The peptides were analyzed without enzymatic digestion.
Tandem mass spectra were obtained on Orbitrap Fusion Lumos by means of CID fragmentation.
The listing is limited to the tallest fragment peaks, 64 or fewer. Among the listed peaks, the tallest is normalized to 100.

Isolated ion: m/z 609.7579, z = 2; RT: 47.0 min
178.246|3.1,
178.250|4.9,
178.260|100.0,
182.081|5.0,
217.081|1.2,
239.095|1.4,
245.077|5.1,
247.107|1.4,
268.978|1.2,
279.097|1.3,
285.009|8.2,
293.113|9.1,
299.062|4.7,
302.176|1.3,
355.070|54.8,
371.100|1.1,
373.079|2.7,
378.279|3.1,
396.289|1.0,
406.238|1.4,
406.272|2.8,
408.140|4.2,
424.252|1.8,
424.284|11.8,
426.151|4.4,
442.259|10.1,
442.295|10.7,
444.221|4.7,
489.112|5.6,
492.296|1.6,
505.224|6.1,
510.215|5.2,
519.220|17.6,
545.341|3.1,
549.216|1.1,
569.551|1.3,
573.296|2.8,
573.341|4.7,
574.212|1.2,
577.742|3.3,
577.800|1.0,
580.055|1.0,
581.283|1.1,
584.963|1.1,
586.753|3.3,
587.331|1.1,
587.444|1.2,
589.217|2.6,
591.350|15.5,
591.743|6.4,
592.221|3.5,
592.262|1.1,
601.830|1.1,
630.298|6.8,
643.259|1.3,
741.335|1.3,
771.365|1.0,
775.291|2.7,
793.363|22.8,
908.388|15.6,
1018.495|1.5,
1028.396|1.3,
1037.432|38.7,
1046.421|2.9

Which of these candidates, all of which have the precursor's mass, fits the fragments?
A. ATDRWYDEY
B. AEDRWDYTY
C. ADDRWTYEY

Candidate A, ATDRWYDEY. b and y ions that find a matching peak: 11 for A, 3 for B and 4 for C.

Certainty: 0.99
Identified fragments: 1037.43 [b8]; 793.36 [b6]; 519.22 [b8 2+]; 908.39 [b7]; 293.11 [y2-H2O]; 630.30 [b5]; 510.22 [b8-H2O 2+]; 182.08 [y1]; 444.22 [b4]; 426.15 [y3]; 408.14 [y3-H2O]; 1046.42 [y7]; 775.29 [y5]; 589.22 [y4]